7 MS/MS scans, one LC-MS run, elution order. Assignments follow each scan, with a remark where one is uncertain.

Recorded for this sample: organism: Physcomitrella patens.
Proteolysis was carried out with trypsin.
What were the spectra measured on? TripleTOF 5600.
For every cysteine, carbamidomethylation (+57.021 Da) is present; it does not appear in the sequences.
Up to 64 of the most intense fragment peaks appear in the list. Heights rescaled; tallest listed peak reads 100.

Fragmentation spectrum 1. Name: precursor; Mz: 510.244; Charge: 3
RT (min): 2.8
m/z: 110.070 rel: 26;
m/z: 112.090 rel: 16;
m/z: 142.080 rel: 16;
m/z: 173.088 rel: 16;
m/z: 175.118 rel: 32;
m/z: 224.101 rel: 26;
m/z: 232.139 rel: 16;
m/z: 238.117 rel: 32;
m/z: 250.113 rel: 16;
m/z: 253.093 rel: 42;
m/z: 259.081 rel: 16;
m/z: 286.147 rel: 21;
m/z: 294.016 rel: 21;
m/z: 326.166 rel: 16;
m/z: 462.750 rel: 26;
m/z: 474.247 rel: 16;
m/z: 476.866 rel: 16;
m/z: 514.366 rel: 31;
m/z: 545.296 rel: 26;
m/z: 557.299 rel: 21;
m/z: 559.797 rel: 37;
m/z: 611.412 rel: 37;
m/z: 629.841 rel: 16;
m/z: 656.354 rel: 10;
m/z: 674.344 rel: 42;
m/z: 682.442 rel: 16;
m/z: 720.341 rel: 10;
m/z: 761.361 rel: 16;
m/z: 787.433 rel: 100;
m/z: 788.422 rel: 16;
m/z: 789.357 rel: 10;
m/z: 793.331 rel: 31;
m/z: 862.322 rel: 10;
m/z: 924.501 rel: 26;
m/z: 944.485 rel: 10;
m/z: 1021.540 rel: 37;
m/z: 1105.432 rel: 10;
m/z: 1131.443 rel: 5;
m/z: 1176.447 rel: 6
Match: ATS(ph)APPHLEELQR (0.80) / AT(ph)SAPPHLEELQR (0.20)
Positional isomers that this scan does not fully resolve.
Peak identities (first sequence):
110.070	H immonium
175.118	y1
286.147	y2-NH3
462.750	y7++
545.296	y4
559.797	y9++
629.841	y11-H3PO4++
674.344	y5
720.341	y12-H2O++
787.433	y6
924.501	y7
1021.540	y8

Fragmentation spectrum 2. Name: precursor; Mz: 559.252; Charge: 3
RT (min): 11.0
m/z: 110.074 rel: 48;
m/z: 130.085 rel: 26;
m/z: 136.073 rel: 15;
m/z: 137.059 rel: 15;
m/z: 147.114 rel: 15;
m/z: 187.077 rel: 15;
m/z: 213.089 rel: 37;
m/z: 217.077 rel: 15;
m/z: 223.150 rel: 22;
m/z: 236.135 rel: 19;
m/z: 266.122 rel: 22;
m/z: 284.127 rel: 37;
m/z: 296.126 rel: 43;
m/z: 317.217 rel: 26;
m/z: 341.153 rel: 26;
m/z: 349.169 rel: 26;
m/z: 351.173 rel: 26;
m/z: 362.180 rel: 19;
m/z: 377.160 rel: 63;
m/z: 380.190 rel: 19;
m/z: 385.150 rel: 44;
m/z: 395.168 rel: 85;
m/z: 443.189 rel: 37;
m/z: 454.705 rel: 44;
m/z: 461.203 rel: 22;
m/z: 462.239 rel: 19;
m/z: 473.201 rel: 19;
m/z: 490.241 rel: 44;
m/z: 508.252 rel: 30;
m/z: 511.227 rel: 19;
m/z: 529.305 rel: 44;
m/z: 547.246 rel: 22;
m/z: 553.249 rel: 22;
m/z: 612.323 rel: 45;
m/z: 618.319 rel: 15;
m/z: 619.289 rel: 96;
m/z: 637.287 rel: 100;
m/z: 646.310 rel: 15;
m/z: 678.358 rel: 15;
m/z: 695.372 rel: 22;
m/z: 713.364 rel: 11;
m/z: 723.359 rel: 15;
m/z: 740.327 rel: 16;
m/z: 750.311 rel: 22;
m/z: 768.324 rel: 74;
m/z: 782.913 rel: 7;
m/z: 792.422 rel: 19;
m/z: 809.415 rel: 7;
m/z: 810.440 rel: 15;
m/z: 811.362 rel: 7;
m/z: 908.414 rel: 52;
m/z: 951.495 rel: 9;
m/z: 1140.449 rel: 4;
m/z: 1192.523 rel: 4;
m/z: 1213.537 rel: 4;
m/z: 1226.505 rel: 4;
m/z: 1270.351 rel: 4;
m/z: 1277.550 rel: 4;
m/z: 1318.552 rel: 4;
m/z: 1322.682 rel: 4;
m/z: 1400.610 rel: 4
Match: EQHLEMPTT(ph)PDAVK (0.70) / EQHLEMPT(ph)TPDAVK (0.30)
Positional isomers that this scan does not fully resolve.
Peak identities (first sequence):
110.074	H immonium
130.085	y1-NH3
147.114	y1
213.089	PD internal
317.217	y3
377.160	b3-H2O
395.168	b3
454.705	y8++
490.241	b4-H2O
508.252	b4
511.227	y9-H2O++
529.305	y5
553.249	prec-H2O+++
612.323	y6-H3PO4
619.289	b5-H2O
637.287	b5
750.311	b6-H2O
768.324	b6
810.440	y8-H3PO4
811.362	y7
908.414	y8
1226.505	b10-H2O
1400.610	y12-H2O

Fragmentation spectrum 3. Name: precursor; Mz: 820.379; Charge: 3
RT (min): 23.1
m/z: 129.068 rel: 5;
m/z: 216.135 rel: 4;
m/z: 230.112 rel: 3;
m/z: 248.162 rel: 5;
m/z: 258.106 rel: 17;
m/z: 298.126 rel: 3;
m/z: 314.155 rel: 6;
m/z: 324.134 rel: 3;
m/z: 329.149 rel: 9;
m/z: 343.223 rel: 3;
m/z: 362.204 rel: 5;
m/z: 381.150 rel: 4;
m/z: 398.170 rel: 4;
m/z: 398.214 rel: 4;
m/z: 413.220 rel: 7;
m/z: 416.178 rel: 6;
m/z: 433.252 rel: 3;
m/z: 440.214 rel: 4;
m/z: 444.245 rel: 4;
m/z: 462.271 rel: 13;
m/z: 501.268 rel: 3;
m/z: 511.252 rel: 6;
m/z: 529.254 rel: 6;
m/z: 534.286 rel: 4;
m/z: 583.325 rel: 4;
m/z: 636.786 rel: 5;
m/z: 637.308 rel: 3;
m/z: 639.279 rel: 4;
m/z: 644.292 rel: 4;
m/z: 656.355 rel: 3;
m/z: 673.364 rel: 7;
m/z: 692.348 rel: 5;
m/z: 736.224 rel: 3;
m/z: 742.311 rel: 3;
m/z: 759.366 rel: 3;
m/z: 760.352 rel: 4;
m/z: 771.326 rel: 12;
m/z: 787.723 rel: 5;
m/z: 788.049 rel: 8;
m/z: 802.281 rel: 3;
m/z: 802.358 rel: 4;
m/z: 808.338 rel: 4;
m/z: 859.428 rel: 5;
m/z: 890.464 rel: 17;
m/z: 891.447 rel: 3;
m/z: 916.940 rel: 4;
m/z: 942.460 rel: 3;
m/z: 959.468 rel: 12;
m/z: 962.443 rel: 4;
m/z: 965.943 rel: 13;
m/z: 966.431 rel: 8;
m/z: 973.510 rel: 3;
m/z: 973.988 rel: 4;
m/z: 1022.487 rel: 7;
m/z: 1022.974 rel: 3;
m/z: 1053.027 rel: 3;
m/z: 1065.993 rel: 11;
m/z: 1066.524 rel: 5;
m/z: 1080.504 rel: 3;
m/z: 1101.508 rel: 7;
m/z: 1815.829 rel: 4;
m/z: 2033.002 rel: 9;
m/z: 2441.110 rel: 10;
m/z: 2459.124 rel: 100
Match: AGEASLDSLDEVSKS(ph)PTSATANTK (0.90) / AGEASLDSLDEVS(ph)KSPTSATANTK (0.10)
Positional isomers that this scan does not fully resolve.
Elemental formula: C97H164N27O45P
Intensity explained: 63%
Residues whose order the peaks leave open: A1-G2, S8-V12, S13-S15, P16-T17, S18-A19, T20-A21, T23-K24
Peak identities (first sequence):
129.068	b2
230.112	a3
248.162	y2
258.106	b3
329.149	b4
362.204	y3
398.170	b5-H2O
416.178	b5
444.245	EVSK internal
501.268	a6
511.252	b6-H2O
529.254	b6
534.286	y5
636.786	y12++
644.292	b7
692.348	y7
759.366	y15-H3PO4++
787.723	prec-H3PO4+++
859.428	y17-H3PO4++
890.464	y9
916.940	y18-H3PO4++
959.468	y10-H3PO4
965.943	y18++
1022.487	y19++
1065.993	y20++
1101.508	y21++
1815.829	y17
2033.002	y20-H3PO4
2459.124	prec

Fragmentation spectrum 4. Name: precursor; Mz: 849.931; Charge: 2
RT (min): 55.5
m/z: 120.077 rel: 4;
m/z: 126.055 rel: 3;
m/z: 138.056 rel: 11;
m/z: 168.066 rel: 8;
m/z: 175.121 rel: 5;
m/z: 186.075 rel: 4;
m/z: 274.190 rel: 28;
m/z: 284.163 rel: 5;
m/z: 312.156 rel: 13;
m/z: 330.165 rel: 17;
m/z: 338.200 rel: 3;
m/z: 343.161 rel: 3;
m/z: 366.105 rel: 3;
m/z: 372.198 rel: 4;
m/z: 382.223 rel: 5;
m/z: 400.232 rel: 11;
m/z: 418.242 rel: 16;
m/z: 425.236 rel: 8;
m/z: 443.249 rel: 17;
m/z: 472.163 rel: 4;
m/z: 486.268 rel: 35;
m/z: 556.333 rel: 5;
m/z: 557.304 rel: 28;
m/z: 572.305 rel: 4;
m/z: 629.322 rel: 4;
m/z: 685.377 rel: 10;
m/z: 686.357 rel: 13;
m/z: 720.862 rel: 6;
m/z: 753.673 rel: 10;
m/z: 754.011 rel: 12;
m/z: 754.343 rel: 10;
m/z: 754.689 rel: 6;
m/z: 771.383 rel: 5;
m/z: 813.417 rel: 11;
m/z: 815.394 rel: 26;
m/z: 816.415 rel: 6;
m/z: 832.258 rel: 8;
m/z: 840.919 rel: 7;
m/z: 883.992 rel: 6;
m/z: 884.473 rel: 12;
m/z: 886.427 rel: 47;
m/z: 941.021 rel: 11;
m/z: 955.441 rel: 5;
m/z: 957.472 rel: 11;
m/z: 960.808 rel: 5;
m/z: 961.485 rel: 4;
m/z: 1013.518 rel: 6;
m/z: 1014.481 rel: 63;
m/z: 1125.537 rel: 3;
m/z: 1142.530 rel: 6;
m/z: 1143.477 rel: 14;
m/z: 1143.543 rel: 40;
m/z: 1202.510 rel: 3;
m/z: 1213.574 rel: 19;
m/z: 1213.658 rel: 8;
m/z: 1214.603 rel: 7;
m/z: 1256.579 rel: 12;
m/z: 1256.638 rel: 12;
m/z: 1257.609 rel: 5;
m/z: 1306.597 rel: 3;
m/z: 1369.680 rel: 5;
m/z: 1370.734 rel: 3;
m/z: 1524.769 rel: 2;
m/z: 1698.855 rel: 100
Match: ISELLEGAAEEAPDVR (0.99)
Elemental formula: C72H119N19O28
Intensity explained: 66%
Residues whose order the peaks leave open: I1-E3, P13-D14
Peak identities:
175.121	y1
274.190	y2
312.156	b3-H2O
330.165	b3
425.236	b4-H2O
443.249	b4
486.268	y4
556.333	b5
557.304	y5
685.377	b6
686.357	y6
815.394	y7
840.919	prec-H2O++
884.473	b9
886.427	y8
957.472	y9
1013.518	b10
1014.481	y10
1125.537	y11-H2O
1143.543	y11
1213.574	b12
1369.680	y13
1524.769	b15
1698.855	prec

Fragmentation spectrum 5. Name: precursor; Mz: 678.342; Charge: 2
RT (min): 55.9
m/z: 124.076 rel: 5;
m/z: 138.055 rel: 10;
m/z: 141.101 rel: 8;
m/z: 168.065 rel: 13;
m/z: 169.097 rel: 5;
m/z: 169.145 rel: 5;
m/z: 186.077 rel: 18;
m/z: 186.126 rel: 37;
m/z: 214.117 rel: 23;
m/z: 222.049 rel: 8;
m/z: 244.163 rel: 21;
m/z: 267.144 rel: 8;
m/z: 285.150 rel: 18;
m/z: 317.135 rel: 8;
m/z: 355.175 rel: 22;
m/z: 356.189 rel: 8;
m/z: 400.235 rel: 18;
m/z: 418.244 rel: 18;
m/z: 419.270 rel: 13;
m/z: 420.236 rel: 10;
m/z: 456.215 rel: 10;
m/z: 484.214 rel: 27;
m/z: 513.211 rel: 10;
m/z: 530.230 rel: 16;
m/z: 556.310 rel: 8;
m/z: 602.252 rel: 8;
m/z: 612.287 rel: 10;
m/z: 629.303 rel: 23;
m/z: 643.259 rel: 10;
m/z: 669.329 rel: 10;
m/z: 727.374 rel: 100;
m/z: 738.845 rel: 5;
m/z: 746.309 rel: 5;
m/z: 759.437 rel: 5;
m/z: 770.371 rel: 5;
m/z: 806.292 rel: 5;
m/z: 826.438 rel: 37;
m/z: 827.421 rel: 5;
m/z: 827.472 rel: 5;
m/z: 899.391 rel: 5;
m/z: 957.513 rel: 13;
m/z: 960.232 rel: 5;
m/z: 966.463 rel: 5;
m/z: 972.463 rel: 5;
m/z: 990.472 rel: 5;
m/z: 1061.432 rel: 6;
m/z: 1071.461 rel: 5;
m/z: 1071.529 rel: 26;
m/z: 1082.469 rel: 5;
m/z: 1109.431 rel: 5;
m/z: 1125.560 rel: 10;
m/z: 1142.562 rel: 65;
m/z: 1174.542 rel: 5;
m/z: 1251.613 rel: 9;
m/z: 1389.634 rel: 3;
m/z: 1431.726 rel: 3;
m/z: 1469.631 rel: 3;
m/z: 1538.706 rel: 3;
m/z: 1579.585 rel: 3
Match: NVANMVPAWEPK (0.90)
Elemental formula: C61H94N16O17S
Intensity explained: 60%
Residues whose order the peaks leave open: N1-V2, N4-M5, P7-E10, P11-K12
Peak identities:
141.101	PA-CO internal
169.097	PA internal
186.126	a2
214.117	b2
244.163	y2
267.144	b3-H2O
285.150	b3
355.175	PAW internal
484.214	PAWE internal
513.211	b5-NH3
530.230	b5
612.287	b6-NH3
629.303	b6
669.329	prec-H2O++
727.374	y6
826.438	y7
1071.529	y9
1142.562	y10

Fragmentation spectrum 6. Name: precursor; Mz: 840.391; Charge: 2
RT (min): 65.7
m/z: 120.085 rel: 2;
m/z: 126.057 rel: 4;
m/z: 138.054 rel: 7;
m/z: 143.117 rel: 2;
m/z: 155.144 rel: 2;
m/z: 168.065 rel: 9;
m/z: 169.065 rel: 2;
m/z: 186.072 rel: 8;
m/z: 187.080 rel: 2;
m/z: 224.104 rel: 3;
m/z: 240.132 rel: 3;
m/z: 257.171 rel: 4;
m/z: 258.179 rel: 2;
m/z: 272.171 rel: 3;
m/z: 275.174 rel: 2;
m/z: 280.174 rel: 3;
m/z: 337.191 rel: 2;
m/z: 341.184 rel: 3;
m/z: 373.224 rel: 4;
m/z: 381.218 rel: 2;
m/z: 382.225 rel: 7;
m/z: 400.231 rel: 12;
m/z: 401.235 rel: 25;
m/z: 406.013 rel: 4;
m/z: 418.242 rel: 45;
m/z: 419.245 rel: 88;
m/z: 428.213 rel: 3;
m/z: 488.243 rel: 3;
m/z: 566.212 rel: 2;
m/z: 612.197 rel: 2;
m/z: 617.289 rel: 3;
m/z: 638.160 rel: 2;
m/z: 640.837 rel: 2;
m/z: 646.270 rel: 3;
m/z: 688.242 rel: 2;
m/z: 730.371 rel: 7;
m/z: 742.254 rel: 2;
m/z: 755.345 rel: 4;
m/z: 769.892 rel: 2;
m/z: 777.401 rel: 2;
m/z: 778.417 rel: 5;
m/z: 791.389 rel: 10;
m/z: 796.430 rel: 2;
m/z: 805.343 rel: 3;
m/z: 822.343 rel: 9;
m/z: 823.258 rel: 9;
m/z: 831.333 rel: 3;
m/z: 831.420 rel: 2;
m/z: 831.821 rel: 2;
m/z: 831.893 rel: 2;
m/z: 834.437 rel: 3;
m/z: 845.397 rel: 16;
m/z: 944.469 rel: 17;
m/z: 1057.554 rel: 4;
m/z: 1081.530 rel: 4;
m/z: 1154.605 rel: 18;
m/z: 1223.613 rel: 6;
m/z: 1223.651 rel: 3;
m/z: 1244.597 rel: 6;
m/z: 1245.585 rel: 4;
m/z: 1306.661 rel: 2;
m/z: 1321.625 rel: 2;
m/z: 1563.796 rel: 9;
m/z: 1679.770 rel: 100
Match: AVSTS(ph)PIVDLEDTPR (0.85) / other (0.15)
Elemental formula: C68H115N18O29P
Intensity explained: 19%
Residues whose order the peaks leave open: A1-V2, S3-S5, P14-R15
Peak identities:
143.117	a2
240.132	b3-H2O
272.171	y2
341.184	b4-H2O
373.224	y3
428.213	b5-H3PO4
488.243	y4
617.289	y5
730.371	y6
755.345	y13++
831.893	prec-NH3++
845.397	y7
944.469	y8
1057.554	y9
1154.605	y10
1223.613	y11-H3PO4

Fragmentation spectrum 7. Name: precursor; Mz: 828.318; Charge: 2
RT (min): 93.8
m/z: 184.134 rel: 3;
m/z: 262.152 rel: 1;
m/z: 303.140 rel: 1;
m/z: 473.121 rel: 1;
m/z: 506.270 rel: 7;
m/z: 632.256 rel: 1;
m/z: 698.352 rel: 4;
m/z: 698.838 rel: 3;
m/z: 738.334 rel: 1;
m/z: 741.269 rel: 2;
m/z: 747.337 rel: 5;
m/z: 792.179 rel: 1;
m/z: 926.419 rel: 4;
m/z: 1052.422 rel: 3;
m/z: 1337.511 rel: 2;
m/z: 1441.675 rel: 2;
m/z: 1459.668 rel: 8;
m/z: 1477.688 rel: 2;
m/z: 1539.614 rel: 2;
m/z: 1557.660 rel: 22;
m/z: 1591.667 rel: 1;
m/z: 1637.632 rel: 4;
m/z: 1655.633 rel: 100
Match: SSGSPM(ox)S(ph)PRS(ph)PFSR (0.70) / SSGS(ph)PM(ox)SPRS(ph)PFSR (0.10) / S(ph)SGSPM(ox)SPRS(ph)PFSR (0.05) / other (0.15)
Positional isomers that this scan does not fully resolve.
Peak identities (first sequence):
262.152	y2
506.270	y4
741.269	b13++
926.419	y7
1337.511	y10
1655.633	prec